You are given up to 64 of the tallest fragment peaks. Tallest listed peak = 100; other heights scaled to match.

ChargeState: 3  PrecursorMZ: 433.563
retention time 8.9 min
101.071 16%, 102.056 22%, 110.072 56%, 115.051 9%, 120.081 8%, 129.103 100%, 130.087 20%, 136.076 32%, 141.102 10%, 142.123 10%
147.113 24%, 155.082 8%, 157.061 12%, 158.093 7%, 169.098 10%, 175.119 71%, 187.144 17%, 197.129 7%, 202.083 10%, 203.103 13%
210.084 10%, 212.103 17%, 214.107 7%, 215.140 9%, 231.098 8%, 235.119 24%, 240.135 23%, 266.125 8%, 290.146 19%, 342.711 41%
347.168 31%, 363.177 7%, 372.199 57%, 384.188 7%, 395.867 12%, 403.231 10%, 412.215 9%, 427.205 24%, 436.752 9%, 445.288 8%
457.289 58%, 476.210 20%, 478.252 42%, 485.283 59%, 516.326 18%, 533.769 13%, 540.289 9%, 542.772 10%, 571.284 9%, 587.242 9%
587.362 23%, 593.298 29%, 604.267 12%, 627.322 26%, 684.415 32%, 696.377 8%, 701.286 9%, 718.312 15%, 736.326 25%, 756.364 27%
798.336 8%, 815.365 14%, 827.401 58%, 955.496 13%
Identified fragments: 175.119 -> y1 +R; 290.146 -> y2 +D; 427.205 -> y3 +H; 214.107 -> y3 2+; 540.289 -> y4 +L; 627.322 -> y5 +S; 756.364 -> y6 +Q[Deamidated]; 827.401 -> y7 +A; 955.496 -> y8 +K; 478.252 -> y8 2+; 542.772 -> y9 2+ +E; 593.298 -> y10 2+ +T; 395.867 -> y10 3+; 215.140 -> b2 +IT; 158.093 -> y1-NH3; 533.769 -> y9-H2O 2+; 197.129 -> b2-H2O; 187.144 -> a2; 102.056 -> imm E; 110.072 -> imm H
Rank 1: ITEKAQ[Deamidated]SLHDR, probability 99%
Explained intensity: 36%; Cleavages seen: 10 of 10; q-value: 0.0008; Observed mass: 1297.667 Da

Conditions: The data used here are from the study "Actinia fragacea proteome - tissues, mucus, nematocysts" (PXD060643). The material is from Actinia fragacea. The proteins underwent trypsin digestion. Instrument: Q Exactive HF, HCD.